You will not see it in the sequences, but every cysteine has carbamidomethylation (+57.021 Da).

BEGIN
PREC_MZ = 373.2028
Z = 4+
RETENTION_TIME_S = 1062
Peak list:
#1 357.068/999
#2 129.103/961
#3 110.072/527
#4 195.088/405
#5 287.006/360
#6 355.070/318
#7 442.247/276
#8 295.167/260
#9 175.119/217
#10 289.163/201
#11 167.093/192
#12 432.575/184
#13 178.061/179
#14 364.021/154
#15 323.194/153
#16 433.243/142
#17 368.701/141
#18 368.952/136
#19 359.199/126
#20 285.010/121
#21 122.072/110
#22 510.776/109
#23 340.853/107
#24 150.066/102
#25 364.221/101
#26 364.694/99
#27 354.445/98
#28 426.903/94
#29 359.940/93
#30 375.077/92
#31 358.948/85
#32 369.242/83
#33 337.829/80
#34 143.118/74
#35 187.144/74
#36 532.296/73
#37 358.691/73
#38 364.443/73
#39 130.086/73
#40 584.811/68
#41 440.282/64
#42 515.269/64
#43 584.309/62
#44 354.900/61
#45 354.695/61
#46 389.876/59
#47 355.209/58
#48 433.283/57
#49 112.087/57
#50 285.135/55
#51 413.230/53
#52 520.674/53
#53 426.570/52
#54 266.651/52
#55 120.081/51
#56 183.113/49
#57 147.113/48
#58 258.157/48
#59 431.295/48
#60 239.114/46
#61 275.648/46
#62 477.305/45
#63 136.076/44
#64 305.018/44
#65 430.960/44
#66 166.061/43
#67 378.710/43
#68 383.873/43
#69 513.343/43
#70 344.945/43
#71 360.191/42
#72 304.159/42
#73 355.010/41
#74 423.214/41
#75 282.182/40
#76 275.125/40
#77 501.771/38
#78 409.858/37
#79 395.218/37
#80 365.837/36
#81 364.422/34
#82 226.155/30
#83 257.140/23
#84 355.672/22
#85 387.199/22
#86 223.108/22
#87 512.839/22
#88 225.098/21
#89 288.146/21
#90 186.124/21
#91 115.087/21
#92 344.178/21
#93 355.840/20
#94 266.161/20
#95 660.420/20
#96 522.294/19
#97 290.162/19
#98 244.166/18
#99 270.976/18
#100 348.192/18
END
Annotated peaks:
immonium H: 110.072
immonium R-17: 112.087
immonium F: 120.081
a2: 167.093
y1: 175.119
b2: 195.088
y5^2: 266.651
y8^3: 295.167
b5^2: 304.159
y6^2: 323.194
y9^3: 340.853
y12^4: 358.948
y12^4 13C: 359.199
precursor-18^4: 368.701
precursor-18^4 13C: 368.952
b11^3: 387.199
y10^3: 389.876
HKF internal: 413.230
b7^2: 423.214
y11^3: 432.575
y8-18^2: 433.243
y8^2: 442.247
y9-18^2: 501.771
y9^2: 510.776
y5-17: 515.269
y5: 532.296
y10^2: 584.309
y10^2 13C: 584.811
Candidate: GHKFHHTIGGSRR
Est. probability: 0.99
Competing matches: none
Formula: C64H100N26O16
Source protein: Large ribosomal subunit protein eL15 (RPL15, P61313)
Residues: 177-189
Organism: Homo sapiens

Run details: The biological source of the sample is Homo sapiens. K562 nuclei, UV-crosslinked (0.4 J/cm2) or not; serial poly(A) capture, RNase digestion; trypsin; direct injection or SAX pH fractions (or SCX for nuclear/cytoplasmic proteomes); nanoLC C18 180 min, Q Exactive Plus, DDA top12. Sample conditions: strain: K562; material: cytoplasmic fraction; extract: total protein; method: nanoLC-MS/MS Q Exactive Plus, data-dependent; fraction: unfractionated. Protease: trypsin. Dissociation method: HCD.